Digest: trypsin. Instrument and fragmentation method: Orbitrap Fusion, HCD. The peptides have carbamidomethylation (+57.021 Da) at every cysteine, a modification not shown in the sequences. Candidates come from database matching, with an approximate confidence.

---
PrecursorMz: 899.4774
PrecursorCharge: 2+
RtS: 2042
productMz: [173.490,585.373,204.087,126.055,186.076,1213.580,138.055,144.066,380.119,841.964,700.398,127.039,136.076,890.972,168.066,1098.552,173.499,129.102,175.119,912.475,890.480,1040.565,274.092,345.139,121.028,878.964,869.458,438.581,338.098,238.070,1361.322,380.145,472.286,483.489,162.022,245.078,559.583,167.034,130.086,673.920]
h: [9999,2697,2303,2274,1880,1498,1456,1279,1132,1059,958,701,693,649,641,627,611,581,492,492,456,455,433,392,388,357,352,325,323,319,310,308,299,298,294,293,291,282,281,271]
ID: DTQLGSRKPDDLPLSR [confident, 99%]
Modified residues: none
Chemical formula: C75H128N24O27
Error: +1.2 ppm
Backbone bonds with an ion: 8 of 15
Peaks accounted for: y1 at 175.12 | b3 at 345.14 | y4 at 472.29 | y5 at 585.37 | y6 at 700.40 | y15^2+ at 841.96 | b8-17 at 869.46 | prec-18^2+ at 890.48 | prec-17^2+ at 890.97 | y8 at 912.48 | y9 at 1040.57 | b10 at 1098.55 | b11 at 1213.58